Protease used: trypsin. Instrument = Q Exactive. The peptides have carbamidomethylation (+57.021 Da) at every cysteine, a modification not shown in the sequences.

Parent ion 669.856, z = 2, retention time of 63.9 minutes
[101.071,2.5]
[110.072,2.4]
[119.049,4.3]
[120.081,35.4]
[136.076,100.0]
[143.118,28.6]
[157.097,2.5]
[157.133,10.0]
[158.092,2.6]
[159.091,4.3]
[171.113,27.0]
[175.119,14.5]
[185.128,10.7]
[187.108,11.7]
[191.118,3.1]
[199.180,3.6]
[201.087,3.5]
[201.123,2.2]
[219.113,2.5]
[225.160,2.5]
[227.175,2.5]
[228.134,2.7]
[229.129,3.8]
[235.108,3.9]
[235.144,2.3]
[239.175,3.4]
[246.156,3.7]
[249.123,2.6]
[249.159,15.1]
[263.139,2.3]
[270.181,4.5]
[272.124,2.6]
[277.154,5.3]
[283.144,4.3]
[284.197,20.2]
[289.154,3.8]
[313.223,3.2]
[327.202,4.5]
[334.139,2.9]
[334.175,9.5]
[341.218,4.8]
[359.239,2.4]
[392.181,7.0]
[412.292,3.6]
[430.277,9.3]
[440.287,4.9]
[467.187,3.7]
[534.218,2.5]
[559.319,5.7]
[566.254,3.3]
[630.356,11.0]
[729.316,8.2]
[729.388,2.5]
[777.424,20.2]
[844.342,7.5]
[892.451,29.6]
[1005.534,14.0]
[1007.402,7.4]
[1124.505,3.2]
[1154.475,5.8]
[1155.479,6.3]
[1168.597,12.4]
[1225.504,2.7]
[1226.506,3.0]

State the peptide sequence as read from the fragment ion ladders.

The precursor m/z of 669.856 at charge 2+ translates to a neutral mass of 1337.697 Da.

y ions read from the C-terminal end; the starting point is water plus a proton (19.018):
y1 175.119: +156.101 = R
y2 246.156: +71.037 = A
y3 359.239: +113.083 = L/I
y4 430.277: +71.038 = A
y5 559.319: +129.042 = E
y6 630.356: +71.037 = A
y7 777.424: +147.068 = F
y8 892.451: +115.027 = D
y9 1005.534: +113.083 = L/I
y10 1168.597: +163.063 = Y
Last y -> MH+ (whole peptide): 170.11 = a gap (could be A + V, or G + L/I, in either order)

Series: b; read from: N-terminus; start: a proton (1.007):
b2 171.113: +170.106 = a gap (could be A + V, or G + L/I, in either order)
b3 334.175: +163.062 = Y

Reading, N- to C-terminus: (170.106 Da)YLDFAEALAR (unresolved stretches are given as masses). Leu and Ile weigh the same, so both are written L.

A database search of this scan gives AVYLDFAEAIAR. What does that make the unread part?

170.106 Da is AV, whose residues add up to 170.106.
The peptide's calculated mass is 1337.698 Da.

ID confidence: firm
Fragment matches:
136.076 → immonium Y
120.081 → immonium F
892.451 → y8
143.118 → a2
171.113 → b2
777.424 → y7
249.159 → YL-28 internal
175.119 → y1
1005.534 → y9
1168.597 → y10
630.356 → y6
185.128 → AI internal
157.133 → AI-28 internal
334.175 → b3
430.277 → y4
392.181 → YLD internal
559.319 → y5
277.154 → YL internal
229.129 → y2-17
246.156 → y2
201.087 → AE internal
191.118 → FA-28 internal
334.139 → DFA internal
272.124 → AEA internal
158.092 → y1-17
219.113 → FA internal
359.239 → y3
263.139 → VY internal
235.144 → VY-28 internal